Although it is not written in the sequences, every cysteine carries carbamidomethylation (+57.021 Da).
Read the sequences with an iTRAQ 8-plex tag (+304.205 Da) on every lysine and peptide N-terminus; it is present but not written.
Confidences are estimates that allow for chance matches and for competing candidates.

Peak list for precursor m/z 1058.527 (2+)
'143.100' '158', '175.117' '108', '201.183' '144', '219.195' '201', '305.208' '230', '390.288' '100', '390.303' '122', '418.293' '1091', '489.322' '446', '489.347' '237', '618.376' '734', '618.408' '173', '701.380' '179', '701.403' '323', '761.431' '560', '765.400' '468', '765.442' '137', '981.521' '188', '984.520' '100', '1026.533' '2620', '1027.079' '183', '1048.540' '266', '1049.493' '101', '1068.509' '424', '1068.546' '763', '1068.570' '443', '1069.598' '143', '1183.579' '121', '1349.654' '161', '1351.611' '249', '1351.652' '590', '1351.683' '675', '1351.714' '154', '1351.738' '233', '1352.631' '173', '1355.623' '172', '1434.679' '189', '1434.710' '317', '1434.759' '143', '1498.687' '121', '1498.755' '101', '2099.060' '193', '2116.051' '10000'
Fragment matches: 2116.05 is prec | 1026.53 is prec-CH4SO^2 | 418.29 is b1 | 1068.55 is y10 | 618.38 is b3 | 1351.65 is y13 | 761.43 is y7 | 765.40 is b4 | 489.32 is b2 | 701.40 is b4-CH4SO | 1048.54 is b7 | 305.21 is whole tag | 1434.68 is b11-H2O | 981.52 is y9 | 1355.62 is b10 | 390.30 is a1 | 1498.69 is y14 | 1183.58 is y11 | 175.12 is y1 | 1049.49 is prec-H2O^2 | 984.52 is b7-CH4SO
Candidate: LAEM[+15.9949]PADSGYPAYLAAR 0.99
Intensity explained: 80% | Cleavages seen: 9 of 16 | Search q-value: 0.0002 | Protein: V-type proton ATPase catalytic subunit A (Ahy_A04g021649, A0A445DLJ6) | Neutral mass: 2115.039 Da | Order not fixed by the main ion series: P5-A6, G9-Y10, P11-A16

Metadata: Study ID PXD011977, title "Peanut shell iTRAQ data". Species: Arachis hypogaea. Conditions of this sample: run type: fraction series; material: shell; extract: high-pH reversed-phase peptide fraction; itraq channels: mixed treatment conditions. Protease: trypsin. Instrument of acquisition: TripleTOF 5600.